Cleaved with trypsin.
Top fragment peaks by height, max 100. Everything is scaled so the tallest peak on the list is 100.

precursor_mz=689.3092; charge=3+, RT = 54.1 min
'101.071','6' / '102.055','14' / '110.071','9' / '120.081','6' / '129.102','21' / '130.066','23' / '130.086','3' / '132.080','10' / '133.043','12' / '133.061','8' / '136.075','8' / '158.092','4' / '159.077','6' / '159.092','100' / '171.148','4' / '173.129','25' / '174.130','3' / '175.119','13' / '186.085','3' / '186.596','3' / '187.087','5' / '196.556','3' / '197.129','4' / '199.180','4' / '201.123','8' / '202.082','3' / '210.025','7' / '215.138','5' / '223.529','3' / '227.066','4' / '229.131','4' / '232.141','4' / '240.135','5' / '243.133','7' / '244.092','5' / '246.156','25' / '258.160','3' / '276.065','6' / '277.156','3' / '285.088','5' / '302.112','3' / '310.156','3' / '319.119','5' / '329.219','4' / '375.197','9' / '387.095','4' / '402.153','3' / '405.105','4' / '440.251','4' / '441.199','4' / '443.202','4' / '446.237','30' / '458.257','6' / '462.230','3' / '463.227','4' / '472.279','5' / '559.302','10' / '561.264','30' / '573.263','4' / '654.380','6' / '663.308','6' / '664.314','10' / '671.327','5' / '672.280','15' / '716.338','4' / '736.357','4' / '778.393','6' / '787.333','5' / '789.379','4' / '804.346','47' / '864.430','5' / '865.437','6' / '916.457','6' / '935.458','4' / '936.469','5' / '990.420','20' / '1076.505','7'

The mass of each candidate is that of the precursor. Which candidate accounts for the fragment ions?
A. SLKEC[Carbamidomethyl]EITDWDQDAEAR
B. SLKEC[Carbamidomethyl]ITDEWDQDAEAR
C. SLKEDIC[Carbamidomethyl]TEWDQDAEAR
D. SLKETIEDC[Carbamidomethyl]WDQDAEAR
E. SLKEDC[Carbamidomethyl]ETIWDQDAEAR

D fits best. Matches among the b and y ions: 11 for A, 11 for B, 11 for C, 13 for D and 11 for E.

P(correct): 0.99
Matched peaks: 101.071 is Q immonium, 102.055 is E immonium, 133.043 is C(cam) immonium, 158.092 is y1-17, 159.092 is W immonium, 173.129 is a2, 174.130 is a2 isotope, 175.119 is y1, 197.129 is internal TI-18, 201.123 is b2, 215.138 is internal TI, 229.131 is y2-17, 243.133 is internal IE, 244.092 is internal DQ, 246.156 is y2, 276.065 is internal DC[Carbamidomethyl], 302.112 is internal WD, 329.219 is b3, 375.197 is y3, 387.095 is internal EDC[Carbamidomethyl]-18, 405.105 is internal EDC[Carbamidomethyl], 440.251 is b4-18, 446.237 is y4, 458.257 is b4, 559.302 is b5, 561.264 is y5, 654.380 is b6-18, 787.333 is y7-17, 804.346 is y7, 916.457 is b8, 990.420 is y8, 1076.505 is b9